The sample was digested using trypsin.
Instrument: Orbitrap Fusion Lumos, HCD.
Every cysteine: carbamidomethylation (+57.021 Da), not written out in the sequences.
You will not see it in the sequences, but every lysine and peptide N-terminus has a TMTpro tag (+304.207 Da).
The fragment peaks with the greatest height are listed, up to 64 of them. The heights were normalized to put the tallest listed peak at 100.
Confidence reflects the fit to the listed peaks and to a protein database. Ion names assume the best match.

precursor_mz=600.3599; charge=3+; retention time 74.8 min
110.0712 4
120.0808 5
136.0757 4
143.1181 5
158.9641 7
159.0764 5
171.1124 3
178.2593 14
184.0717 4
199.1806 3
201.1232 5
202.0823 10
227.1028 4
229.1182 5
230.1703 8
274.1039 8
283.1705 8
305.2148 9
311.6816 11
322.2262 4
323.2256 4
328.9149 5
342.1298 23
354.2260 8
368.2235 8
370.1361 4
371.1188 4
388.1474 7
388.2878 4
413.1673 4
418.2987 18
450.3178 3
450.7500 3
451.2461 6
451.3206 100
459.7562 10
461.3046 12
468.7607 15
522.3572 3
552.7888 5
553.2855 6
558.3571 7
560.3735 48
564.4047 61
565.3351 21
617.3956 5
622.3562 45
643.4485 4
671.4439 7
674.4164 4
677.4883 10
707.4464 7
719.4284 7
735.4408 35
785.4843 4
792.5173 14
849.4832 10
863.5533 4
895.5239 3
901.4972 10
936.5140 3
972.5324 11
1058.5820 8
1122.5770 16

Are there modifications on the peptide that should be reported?
Yes, it has oxidation on M2.

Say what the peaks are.
| m/z | ion |
|---|---|
| 451.3206 | y1 |
| 564.4047 | y2 |
| 677.4883 | y3 |
| 792.5173 | y4 |
| 863.5533 | y5 |
| 418.2987 | b1 |
| 565.3351 | b2 |
| 622.3562 | b3 |
| 735.4408 | b4 |
| 849.4832 | b5 |
| 936.5140 | b6 |
| 1122.5770 | b8 |
| 558.3571 | b3-64 |
| 671.4439 | b4-64 |
| 785.4843 | b5-64 |
| 1058.5820 | b8-64 |
| 707.4464 | a4 |
| 143.1181 | int. GL-28 |
| 159.0764 | int. SA |
| 171.1124 | int. GL |
| 184.0717 | int. NS-18 |
| 201.1232 | int. DL-28 |
| 202.0823 | int. NS |
| 229.1182 | int. DL |
| 274.1039 | int. SAD |
| 388.1474 | int. NSAD |
| 305.2148 | intact tag |

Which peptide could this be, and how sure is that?
LM(ox)GLNSADLLK
Est. probability: 99%

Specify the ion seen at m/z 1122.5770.
m/z 1122.5770 is b8: the first 8 residues (LMGLNSAD), charge 1+.

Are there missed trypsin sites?
Zero missed sites.

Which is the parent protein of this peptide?
Myosin-6 (Myh6, Q02566), residues 388 to 398; the same sequence is also encoded elsewhere (other genes: 1).